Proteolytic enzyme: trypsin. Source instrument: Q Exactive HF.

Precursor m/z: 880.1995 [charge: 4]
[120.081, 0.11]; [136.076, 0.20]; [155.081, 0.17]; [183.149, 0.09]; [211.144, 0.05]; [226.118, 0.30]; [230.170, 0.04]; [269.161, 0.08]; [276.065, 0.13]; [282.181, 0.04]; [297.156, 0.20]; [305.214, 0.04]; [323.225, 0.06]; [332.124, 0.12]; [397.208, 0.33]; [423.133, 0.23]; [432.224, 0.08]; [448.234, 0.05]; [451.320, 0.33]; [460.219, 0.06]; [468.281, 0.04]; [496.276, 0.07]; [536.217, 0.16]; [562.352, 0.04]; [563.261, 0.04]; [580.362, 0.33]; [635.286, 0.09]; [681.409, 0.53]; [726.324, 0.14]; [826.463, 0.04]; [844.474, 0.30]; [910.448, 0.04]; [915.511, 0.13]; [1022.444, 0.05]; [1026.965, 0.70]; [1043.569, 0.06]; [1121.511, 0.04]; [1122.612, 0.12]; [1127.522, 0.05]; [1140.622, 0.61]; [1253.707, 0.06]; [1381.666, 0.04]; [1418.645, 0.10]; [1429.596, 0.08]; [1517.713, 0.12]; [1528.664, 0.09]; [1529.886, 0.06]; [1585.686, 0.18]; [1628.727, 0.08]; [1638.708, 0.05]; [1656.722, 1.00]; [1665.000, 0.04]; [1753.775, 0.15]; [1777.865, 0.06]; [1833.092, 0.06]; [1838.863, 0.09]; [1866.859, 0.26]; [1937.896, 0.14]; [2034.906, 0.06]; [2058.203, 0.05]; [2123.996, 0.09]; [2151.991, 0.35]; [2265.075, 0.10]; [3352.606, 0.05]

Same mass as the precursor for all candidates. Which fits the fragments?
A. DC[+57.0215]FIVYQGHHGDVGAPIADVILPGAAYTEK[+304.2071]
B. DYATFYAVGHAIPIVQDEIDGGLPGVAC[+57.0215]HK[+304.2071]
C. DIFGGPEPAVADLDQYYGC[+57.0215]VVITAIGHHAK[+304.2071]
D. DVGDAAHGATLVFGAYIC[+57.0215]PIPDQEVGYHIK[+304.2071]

Answer: A (DC[+57.0215]FIVYQGHHGDVGAPIADVILPGAAYTEK[+304.2071]). b and y ions matched in the spectrum: 23 for A, 2 for B, 2 for C and 1 for D.

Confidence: secure
Fragment assignments:
y1: 451.320
y2: 580.362
y3: 681.409
y4: 844.474
y5: 915.511
y7: 1043.569
y8: 1140.622
y9: 1253.707
y13²⁺: 826.463
b2: 276.065
b3: 423.133
b4: 536.217
b5: 635.286
b12: 1429.596
b13: 1528.664
b14: 1585.686
b15: 1656.722
b16: 1753.775
b17: 1866.859
b18: 1937.896
b19²⁺: 1026.965
b20: 2151.991
b21: 2265.075
y2-H2O: 562.352
y8-H2O: 1122.612
b15-H2O: 1638.708
b19-H2O: 2034.906
a15: 1628.727
a17: 1838.863
a20: 2123.996
int PG: 155.081
int PI-CO: 183.149
int PI: 211.144
int GAP: 226.118
int API: 282.181
int PGAA: 297.156
int PIAD: 397.208
int PGAAY: 460.219
int PIADV: 496.276
imm. F: 120.081
imm. Y: 136.076
cleaved tag: 305.214